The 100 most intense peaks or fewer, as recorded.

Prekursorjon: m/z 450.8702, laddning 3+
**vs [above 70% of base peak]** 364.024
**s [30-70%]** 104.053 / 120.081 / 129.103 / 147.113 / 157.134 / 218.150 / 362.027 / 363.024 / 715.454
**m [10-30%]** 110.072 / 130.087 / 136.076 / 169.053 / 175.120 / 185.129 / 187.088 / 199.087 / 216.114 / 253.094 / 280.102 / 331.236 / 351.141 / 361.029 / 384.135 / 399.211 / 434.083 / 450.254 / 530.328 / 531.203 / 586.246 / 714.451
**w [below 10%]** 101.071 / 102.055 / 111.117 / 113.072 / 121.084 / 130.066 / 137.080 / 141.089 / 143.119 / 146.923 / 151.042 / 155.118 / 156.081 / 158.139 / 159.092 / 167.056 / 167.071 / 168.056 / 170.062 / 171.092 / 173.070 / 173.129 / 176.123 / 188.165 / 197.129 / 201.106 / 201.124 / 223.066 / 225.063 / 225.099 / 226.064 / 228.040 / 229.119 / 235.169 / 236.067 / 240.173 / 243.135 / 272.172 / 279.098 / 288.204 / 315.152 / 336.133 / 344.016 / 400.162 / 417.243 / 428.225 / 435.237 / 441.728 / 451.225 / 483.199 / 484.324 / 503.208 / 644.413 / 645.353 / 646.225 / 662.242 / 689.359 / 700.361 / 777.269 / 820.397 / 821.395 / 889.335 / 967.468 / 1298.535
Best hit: MDHFMD[Carbamidomethyl]WLAK
Estimated probability: 55%
Assignments:
mz,ion
147.113,y(1) +K
218.150,y(2) +A
331.236,y(3) +L
689.359,y(5) +D[Carbamidomethyl]W
820.397,y(6) +M
967.468,y(7) +F
384.135,b(3) +MDH
531.203,b(4) +F
662.242,b(5) +M
129.103,y(1)-H2O
130.087,y(1)-NH3
201.124,y(2)-NH3
503.208,a(4)
400.162,internal DHF
104.053,immonium M
110.072,immonium H
120.081,immonium F
159.092,immonium W
121.084,immonium F 13C

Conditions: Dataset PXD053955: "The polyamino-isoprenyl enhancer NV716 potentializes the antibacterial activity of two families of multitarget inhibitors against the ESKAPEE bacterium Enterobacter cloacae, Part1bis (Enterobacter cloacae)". The specimen is from Enterobacter cloacae. Sample conditions: strain: ATCC 23355; material: cell lysate; extract: streptavidin enrichment of click-labelled proteins. Protein cleavage by trypsin. Instrument used: Q Exactive Plus. Fragments with a clear isotope pattern were recalculated as singly charged ions.